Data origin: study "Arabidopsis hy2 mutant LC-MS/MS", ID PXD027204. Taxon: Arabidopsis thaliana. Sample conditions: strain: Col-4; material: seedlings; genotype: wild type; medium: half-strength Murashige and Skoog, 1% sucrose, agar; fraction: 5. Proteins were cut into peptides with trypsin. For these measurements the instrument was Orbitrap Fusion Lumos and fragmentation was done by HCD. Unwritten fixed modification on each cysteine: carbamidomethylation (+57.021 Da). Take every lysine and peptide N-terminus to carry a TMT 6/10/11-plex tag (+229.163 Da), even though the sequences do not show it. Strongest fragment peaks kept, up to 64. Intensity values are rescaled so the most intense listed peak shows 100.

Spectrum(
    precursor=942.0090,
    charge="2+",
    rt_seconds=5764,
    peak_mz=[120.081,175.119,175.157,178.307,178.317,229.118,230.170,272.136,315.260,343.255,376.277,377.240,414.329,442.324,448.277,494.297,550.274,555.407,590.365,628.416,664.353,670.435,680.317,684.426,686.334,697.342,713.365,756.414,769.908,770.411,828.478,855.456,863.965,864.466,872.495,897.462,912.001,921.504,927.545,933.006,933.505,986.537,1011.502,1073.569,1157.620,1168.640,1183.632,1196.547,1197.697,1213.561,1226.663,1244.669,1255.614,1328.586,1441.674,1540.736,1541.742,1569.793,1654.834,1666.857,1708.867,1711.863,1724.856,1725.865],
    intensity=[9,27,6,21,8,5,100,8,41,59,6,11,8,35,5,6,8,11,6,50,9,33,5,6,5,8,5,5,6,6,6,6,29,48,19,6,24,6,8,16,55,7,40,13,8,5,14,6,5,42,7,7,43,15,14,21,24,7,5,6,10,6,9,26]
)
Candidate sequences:
#1 IVLDSDNSLFGGFNR, 90%
PTMs: only the fixed ones | Calculated mass: 1881.9788 Da | Mass error: +13.1 ppm | Matched intensity: 53% | Cleavages seen: 10 of 14 | Precursor neutral mass: 1882.003 Da | Residues whose order the peaks leave open: S5-D6, G11-N14
Peak identities:
- immonium F, 120.081
- y1, 175.119
- internal LD, 229.118
- tag ion, 230.170
- y2-NH3, 272.136
- a1, 315.260
- b1, 343.255
- a2, 414.329
- b2, 442.324
- y5, 550.274
- b3, 555.407
- b4, 670.435
- y6-NH3, 680.317
- y6, 697.342
- b6, 872.495
- y8, 897.462
- b7, 986.537
- y9, 1011.502
- b8, 1073.569
- b9-H2O, 1168.640
- y11, 1213.561
- y12, 1328.586
- y13, 1441.674
- y14, 1540.736
- y14 M+1, 1541.742
- b14, 1708.867